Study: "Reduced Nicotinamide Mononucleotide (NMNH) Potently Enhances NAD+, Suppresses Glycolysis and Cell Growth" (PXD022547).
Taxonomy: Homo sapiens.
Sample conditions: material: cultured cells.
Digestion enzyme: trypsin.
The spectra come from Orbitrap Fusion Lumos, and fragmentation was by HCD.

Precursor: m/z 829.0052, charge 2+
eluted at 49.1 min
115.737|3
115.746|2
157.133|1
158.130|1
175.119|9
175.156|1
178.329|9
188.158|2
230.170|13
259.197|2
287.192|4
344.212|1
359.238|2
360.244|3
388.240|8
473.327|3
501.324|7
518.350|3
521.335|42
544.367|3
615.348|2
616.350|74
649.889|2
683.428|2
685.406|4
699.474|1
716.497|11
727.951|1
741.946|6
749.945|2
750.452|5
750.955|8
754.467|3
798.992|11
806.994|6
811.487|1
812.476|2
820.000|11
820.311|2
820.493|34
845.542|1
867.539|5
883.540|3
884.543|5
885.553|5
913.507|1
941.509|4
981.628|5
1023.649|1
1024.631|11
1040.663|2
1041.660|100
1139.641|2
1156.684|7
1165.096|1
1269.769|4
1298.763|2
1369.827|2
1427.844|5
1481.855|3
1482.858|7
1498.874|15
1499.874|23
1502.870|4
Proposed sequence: [+229.1629]-GTLDPVEK[+229.1629]ALR (prob. 99%)
Formula: C68[13C]8H131N17[15N]2O21
Calculated monoisotopic mass: 1655.9976 Da
Backbone bonds with an ion: 9 of 10
Protein match: Heat shock cognate 71 kDa protein (HSPA8, P11142)
Taxon: Homo sapiens
Neutral mass: 1655.996 Da
Stretches of unproven order: P5-V6
Peak annotations:
y1: 175.12
whole tag: 230.17
a1: 259.20
b1: 287.19
y3: 359.24
a2: 360.24
b2: 388.24
a3: 473.33
b3: 501.32
y7(2+): 521.34
b4: 616.35
b8(2+): 649.89
internal PVEK[+229.1629]: 683.43
b9(2+): 685.41
y4-NH3: 699.47
y4: 716.50
b10(2+): 741.95
internal PVEK[+229.1629]A: 754.47
b6: 812.48
parent-H2O(2+): 820.00
parent-NH3(2+): 820.49
y5: 845.54
b7: 941.51
y7-H2O: 1023.65
y7-NH3: 1024.63
y7: 1041.66
y8: 1156.68
y9: 1269.77
b8: 1298.76
b9: 1369.83